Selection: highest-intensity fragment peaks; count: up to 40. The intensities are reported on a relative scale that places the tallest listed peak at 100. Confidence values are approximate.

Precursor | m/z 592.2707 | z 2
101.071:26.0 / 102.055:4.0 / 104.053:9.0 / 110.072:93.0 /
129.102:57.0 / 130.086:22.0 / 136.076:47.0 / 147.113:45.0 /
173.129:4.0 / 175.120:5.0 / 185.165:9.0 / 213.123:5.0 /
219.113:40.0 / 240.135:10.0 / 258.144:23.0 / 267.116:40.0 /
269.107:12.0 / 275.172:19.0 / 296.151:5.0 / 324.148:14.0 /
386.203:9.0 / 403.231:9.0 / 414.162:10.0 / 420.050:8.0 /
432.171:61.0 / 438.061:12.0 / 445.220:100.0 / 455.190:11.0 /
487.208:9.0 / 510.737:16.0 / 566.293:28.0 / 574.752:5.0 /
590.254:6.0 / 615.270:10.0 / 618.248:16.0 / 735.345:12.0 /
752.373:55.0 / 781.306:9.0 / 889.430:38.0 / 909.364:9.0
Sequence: YMHWYQQK
Reliability: near certain
Calculated monoisotopic mass: 1182.5280 Da
Peptide ends: one end was not made by the enzyme
Explained peaks: 445.220: y6++; 110.072: H immonium; 432.171: b3; 129.102: y1-H2O; 752.373: y5; 136.076: Y immonium; 147.113: y1; 267.116: a2; 889.430: y6; 566.293: y4; 101.071: Q immonium; 258.144: y2-NH3; 130.086: y1-NH3; 275.172: y2; 510.737: y7++; 618.248: b4; 324.148: internal-HW; 269.107: internal-MH; 735.345: y5-NH3; 455.190: b6++; 414.162: b3-H2O; 615.270: internal-HWYQ; 104.053: M immonium; 386.203: y3-NH3; 403.231: y3; 487.208: internal-HWY; 781.306: b5; 909.364: b6; 590.254: a4; 296.151: internal-HW-CO

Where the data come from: The biological material was derived from Mus musculus. Recorded for this sample: material: brain. Enzyme used for proteolysis: trypsin. Spectra from Q Exactive.